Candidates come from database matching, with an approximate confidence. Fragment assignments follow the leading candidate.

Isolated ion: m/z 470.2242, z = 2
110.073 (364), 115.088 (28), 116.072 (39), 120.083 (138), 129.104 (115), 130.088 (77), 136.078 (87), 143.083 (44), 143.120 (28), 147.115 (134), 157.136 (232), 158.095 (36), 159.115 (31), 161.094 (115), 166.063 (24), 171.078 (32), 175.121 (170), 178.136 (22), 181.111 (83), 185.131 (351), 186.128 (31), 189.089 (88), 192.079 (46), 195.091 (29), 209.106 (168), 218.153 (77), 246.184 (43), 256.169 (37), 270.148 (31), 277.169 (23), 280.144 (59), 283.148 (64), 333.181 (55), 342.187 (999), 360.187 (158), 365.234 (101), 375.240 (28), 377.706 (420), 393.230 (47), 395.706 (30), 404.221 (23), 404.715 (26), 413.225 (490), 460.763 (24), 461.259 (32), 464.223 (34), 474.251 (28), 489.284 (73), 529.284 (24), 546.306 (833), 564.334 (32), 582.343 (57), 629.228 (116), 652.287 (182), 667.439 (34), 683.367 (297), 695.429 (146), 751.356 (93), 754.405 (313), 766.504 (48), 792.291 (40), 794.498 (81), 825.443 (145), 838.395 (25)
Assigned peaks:
m/z 129.104: y1-18
m/z 130.088: y1-17
m/z 147.115: y1
m/z 161.094: a2
m/z 171.078: b2-18
m/z 189.089: b2
m/z 218.153: y2
m/z 270.148: b3-18
m/z 333.181: y3
m/z 464.223: y4
m/z 652.287: y6
m/z 751.356: y7
m/z 838.395: y8
Candidate: TSVGMMDAK - fairly confident
PTMs: none
Formula: C37H66N10O14S2
Calculated mass: 938.4201 Da
Precursor error: +14.6 ppm
Intensity explained: 13%
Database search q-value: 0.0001
Precursor neutral mass: 938.434 Da

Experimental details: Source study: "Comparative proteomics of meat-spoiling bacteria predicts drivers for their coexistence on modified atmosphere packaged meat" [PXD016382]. Sample details: material: bacterial cells; medium: meat simulation medium; time: exponential growth phase. The protease here was trypsin. Instrument = Q Exactive HF-X; fragmentation = HCD.